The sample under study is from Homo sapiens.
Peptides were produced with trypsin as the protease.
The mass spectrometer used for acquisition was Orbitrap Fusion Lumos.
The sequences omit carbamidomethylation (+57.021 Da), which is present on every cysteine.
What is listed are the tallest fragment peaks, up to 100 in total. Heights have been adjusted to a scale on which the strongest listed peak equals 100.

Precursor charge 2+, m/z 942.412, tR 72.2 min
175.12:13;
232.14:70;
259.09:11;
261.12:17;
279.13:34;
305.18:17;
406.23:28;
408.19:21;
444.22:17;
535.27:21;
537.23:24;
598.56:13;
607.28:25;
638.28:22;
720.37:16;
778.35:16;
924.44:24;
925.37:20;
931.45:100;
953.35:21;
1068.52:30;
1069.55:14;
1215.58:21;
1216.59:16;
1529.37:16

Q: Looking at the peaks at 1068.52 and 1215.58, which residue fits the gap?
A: The spacing of 147.06 matches phenylalanine (F), whose residue mass is 147.07.

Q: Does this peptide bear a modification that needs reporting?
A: No.

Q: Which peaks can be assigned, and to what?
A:
| m/z | ion |
|---|---|
| 175.12 | y1 |
| 232.14 | y2 |
| 444.22 | y4 |
| 607.28 | y5 |
| 720.37 | y6 |
| 931.45 | y8 |
| 1068.52 | y9 |
| 1215.58 | y10 |
| 953.35 | b7 |
| 925.37 | a7 |
| 261.12 | YP internal |

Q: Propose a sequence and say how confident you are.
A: FTCEMFHPNIYPDGR
Confidence: 99%

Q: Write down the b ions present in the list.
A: b7.

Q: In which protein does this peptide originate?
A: Ubiquitin-conjugating enzyme E2 G2 (UBE2G2, P60604), residues 73 to 87.

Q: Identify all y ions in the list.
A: y1, y2, y4, y5, y6, y8, y9 and y10.

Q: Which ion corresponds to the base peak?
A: The peak at m/z 931.45 comes from y8, that is, the last 8 residues (PNIYPDGR), charge 1+.